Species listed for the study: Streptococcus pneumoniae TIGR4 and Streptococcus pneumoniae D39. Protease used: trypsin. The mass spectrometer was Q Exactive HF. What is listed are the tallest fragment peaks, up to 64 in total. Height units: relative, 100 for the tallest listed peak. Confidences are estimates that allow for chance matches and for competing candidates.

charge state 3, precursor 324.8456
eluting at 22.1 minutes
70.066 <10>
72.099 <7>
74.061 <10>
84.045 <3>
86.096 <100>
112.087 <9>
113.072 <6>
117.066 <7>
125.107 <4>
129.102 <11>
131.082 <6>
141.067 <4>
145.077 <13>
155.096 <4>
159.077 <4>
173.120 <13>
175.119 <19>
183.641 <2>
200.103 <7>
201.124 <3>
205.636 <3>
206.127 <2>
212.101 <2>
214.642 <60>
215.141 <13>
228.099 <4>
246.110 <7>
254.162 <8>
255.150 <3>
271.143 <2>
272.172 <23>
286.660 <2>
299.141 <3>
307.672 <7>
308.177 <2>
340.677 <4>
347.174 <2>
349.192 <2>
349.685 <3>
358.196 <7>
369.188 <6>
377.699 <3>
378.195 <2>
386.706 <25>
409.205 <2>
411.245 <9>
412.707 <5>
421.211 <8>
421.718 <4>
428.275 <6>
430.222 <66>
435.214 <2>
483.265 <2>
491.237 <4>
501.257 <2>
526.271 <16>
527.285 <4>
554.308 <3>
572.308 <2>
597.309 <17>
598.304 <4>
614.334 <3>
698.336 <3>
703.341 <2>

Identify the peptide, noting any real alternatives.
LSGTADRPR
Certainty: near certain, 99%
Other candidates: nothing close

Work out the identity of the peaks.
y1 = 175.12; y2 = 272.17; y3 = 428.28; y3++ = 214.64; y5 = 614.33; y5++ = 307.67; y6++ = 358.20; y7++ = 386.71; b2 = 201.12; b5 = 430.22; y2-H2O = 254.16; y2-NH3 = 255.15; y3-NH3 = 411.25; y3-NH3++ = 206.13; y4-NH3 = 526.27; y5-NH3 = 597.31; y6-H2O++ = 349.19; y6-NH3++ = 349.69; y7-H2O++ = 377.70; y7-NH3++ = 378.20; y8-H2O++ = 421.21; int. GT-CO = 131.08; int. GT-H2O = 141.07; int. GT = 159.08; int. SGT-H2O = 228.10; int. SGT = 246.11; int. DRP = 369.19; immonium P = 70.07; immonium T = 74.06; immonium L/I = 86.10; immonium R-NH3 = 112.09